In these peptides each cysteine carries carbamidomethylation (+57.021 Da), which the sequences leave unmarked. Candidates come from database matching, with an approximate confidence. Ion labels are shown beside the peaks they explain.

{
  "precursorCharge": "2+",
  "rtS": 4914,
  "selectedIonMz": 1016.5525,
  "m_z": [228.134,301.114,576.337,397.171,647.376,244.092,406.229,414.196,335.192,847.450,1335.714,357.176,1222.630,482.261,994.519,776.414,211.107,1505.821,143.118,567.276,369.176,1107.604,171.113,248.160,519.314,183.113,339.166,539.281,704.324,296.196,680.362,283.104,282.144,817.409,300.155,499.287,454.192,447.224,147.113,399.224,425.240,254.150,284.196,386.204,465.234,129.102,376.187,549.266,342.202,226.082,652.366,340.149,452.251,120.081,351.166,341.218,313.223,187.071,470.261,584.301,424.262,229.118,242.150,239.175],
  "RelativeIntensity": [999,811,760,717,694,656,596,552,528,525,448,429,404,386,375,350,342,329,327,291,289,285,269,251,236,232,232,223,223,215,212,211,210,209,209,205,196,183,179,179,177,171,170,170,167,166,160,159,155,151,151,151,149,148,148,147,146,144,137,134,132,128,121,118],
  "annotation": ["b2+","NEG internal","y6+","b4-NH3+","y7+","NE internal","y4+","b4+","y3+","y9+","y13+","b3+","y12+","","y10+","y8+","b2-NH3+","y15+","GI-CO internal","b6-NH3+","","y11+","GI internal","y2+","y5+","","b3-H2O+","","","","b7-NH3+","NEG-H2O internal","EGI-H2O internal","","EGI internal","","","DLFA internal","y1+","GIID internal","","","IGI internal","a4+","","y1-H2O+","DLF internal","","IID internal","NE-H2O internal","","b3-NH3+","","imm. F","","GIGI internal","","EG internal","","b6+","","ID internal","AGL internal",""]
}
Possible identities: {"LNEGIGIIDLFAEAGLASTK": "confident, 99%"}
Precursor error: +0.8 ppm
Explained intensity: 79%
Bonds covered: 18 of 19
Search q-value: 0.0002
Organism: Treponema denticola
Observed mass: 2031.090 Da

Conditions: Organism(s): Treponema denticola ATCC 35405. Sample conditions: strain: ATCC 35405. Proteins were subjected to digestion with trypsin. Which instrument? Q Exactive.